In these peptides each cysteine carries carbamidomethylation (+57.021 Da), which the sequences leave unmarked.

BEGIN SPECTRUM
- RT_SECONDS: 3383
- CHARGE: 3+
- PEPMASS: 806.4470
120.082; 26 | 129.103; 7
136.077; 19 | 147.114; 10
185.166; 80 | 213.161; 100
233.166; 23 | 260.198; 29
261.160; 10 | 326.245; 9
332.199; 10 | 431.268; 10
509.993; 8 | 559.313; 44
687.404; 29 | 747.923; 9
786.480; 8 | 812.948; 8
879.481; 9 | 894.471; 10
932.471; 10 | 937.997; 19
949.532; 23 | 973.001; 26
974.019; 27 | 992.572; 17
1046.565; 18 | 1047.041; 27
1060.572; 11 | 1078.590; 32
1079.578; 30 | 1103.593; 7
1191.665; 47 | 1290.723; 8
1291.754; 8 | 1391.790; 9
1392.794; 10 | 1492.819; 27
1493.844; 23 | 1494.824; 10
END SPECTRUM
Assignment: VLIFASYMTTVIEYVKPSDLK
How sure: almost certain, 99%
Chemical formula: C114H181N23O32S
Calculated mass: 2416.2964 Da
Precursor error: +9.4 ppm
Protein match: CDK5 and ABL1 enzyme substrate 2 (CABLES2, Q9BTV7)
Residues: 321-341
Organism: Homo sapiens
Residues the ladder does not order: V1-L2, A5-M8, P17-D19
Interpreted peaks: 120.082 = Imm-F | 129.103 = y1-H2O | 136.077 = Imm-Y | 147.114 = y1 | 185.166 = a2 | 213.161 = b2 | 233.166 = internal IF-CO | 260.198 = y2 | 261.160 = internal IF | 326.245 = b3 | 332.199 = internal IFA | 559.313 = y5 | 687.404 = y6 | 786.480 = y7 | 949.532 = y8 | 973.001 = y17²⁺ | 1060.572 = y9-H2O | 1078.590 = y9 | 1079.578 = b19²⁺ | 1191.665 = y10 | 1290.723 = y11 | 1391.790 = y12 | 1392.794 = y12+i | 1492.819 = y13

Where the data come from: organism=Homo sapiens. The proteins had been digested by trypsin. The method of fragmentation was HCD.